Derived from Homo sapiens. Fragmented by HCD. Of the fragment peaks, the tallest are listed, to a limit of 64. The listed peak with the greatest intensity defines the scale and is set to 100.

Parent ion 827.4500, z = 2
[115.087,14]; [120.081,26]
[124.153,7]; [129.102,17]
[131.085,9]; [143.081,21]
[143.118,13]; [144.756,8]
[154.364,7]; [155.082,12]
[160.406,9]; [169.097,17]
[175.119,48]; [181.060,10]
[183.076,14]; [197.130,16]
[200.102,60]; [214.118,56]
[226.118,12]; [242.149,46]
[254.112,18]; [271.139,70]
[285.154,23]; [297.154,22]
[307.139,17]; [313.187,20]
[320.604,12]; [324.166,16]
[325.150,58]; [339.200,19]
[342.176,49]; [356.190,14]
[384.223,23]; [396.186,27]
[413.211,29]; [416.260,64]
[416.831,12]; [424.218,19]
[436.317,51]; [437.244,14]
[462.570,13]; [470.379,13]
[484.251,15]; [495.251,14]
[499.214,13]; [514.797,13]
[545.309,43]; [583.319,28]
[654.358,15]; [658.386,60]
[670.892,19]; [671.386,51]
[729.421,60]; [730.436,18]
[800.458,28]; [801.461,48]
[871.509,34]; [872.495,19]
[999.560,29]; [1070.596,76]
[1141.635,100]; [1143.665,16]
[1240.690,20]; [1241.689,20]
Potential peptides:
* AAQAAVAAQAAALEQLR picked at isotope +1 - 0.90
Modifications: none | Molecular formula: C70H121N23O23 | Intensity explained: 66% | Protein's organism: Homo sapiens | Precursor neutral mass: 1652.885 Da (M+1 peak) | Order not fixed by the main ion series: Q15-L16
Fragment ions:
| m/z | ion |
|---|---|
| 175.119 | y1 |
| 416.260 | y3 |
| 545.309 | y4 |
| 658.386 | y5 |
| 729.421 | y6 |
| 800.458 | y7 |
| 871.509 | y8 |
| 999.560 | y9 |
| 1070.596 | y10 |
| 1141.635 | y11 |
| 1240.690 | y12 |
| 143.081 | b2 |
| 271.139 | b3 |
| 342.176 | b4 |
| 413.211 | b5 |
| 583.319 | b7 |
| 654.358 | b8 |
| 254.112 | b3-NH3 |
| 324.166 | b4-H2O |
| 325.150 | b4-NH3 |
| 396.186 | b5-NH3 |
| 495.251 | b6-NH3 |
| 115.087 | a2 |
| 200.102 | int. AQ |
| 214.118 | int. AAA |
| 242.149 | int. QL |
| 313.187 | int. AAVA |
| 801.461 | y7+i |
| 1241.689 | y12+i |